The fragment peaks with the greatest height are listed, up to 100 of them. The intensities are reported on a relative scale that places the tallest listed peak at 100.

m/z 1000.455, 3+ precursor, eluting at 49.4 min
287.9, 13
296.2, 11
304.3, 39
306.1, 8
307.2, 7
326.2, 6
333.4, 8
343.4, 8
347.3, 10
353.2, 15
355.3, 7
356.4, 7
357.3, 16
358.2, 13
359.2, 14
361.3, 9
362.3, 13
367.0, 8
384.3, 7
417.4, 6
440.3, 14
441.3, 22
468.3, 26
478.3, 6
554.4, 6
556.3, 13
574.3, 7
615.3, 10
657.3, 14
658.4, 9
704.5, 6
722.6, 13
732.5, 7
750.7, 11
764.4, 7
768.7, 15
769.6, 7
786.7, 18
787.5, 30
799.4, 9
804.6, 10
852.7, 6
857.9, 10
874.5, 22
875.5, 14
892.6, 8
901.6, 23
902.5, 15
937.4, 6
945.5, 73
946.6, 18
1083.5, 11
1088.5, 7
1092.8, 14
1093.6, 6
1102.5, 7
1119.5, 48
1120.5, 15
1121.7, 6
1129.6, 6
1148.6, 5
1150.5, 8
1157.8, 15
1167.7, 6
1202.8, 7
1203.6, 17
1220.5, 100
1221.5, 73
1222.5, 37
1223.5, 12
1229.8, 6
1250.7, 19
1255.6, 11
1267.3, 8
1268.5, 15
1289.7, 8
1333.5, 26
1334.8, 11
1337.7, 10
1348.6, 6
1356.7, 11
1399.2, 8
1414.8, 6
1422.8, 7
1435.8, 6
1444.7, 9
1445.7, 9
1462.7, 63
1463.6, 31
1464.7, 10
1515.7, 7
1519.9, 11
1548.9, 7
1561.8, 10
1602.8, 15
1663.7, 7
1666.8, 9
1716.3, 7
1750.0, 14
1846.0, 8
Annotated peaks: 304.3 [y_2 +ER], 441.3 [y_3 +H], 556.3 [y_4 +D], 657.3 [y_5 +T], 1119.5 [y_8 +W[Dioxidation]DE], 1220.5 [y_9 +T], 1333.5 [y_10 +I], 1462.7 [y_11 +E], 1561.8 [y_12 +V], 468.3 [b_1 +[iTRAQ8plex]-Y], 615.3 [b_2 +F], 874.5 [b_5 +TSA], 945.5 [b_6 +A], 1250.7 [b_9 +M[Oxidation]GT], 1337.7 [b_10 +S], 1666.8 [b_13 +TVE], 1348.6 [b_21++], 1102.5 [y_8-NH3], 1203.6 [y_9-NH3], 1445.7 [y_11-NH3], 440.3 [a_1], 946.6 [b_6 isotope], 1120.5 [y_8 isotope], 1221.5 [y_9 isotope], 1463.6 [y_11 isotope]
Top candidate: [iTRAQ8plex]-YFTSAAM[Oxidation]GTSTVEITW[Dioxidation]DETDHER
Estimated probability: 0.90
Modified residues: an iTRAQ 8-plex tag on the N-terminus, oxidation on M7 and dioxidation on W16 | Elemental formula: C121[13C]7H191N32[15N]O48S | Monoisotopic mass: 2998.3445 Da | Share of listed intensity explained: 47% | Bond coverage: 15 of 22 | Source protein: ESF1 homolog (Esf1, Q76MT4)

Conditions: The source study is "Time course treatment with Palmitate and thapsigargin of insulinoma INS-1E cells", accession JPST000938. Sample: Rattus rattus. Proteolysis was carried out with trypsin. MS/MS on LTQ Orbitrap Velos, fragmentation by CID. Fragments were measured at unit resolution, so match them within 0.5 m/z.